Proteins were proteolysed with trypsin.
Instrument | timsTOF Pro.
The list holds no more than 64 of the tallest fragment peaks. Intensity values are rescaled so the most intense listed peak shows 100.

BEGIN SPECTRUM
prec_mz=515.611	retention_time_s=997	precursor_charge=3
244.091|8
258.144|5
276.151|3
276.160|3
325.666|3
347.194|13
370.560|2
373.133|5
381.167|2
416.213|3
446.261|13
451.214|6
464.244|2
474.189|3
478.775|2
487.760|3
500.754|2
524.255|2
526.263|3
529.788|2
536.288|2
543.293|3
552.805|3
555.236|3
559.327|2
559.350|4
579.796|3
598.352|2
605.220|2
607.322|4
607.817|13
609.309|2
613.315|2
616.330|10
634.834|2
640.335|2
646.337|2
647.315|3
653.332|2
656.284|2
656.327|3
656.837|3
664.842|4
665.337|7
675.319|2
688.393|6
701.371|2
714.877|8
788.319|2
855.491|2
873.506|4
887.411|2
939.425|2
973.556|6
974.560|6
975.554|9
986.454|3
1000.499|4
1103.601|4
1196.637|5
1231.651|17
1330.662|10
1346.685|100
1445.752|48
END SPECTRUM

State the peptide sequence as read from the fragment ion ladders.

The precursor sits at m/z 515.611 with charge 3+, so the neutral mass is 1543.811 Da.

From a start of water plus a proton (19.018), the y ions read from the C-terminal end:
y2 276.160: +257.142 = possibly E + K, or R + T (order not shown)
y3 347.194: +71.034 = A
y4 446.261: +99.067 = V
y5 559.350: +113.089 = L/I
y6 688.393: +129.043 = E
y8 873.506: +185.113 = possibly G + K (order not shown)
y9 974.560: +101.054 = T
y10 1103.601: +129.041 = E
y11 1231.651: +128.050 = Q
y12 1346.685: +115.034 = D
y13 1445.752: +99.067 = V
MH+ minus the last y ion: 99.07 = V

These singly charged ions give only part of the sequence: VVDQET[185.113 Da]ELVA[257.142 Da]. Read L as L or I.

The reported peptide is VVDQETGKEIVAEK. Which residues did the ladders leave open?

- GK: calculated 185.116, observed 185.113
- EK: calculated 257.138, observed 257.142
The whole peptide comes to 1543.809 Da, against 1543.811 measured.

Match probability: 0.99
Annotation: [(1346.69, "y12"), (1445.75, "y13"), (1231.65, "y11"), (347.19, "y3"), (607.82, "y11-NH3++"), (446.26, "y4"), (616.33, "y11++"), (714.88, "y13-NH3++"), (665.34, "y12-NH3++"), (974.56, "y9"), (688.39, "y6"), (258.14, "y2-H2O"), (664.84, "y12-H2O++"), (607.32, "y11-H2O++"), (1103.60, "y10"), (559.35, "y5"), (873.51, "y8"), (543.29, "y10-H2O++"), (416.21, "internal ETGK"), (276.16, "y2"), (478.78, "y9-H2O++"), (855.49, "y8-H2O")]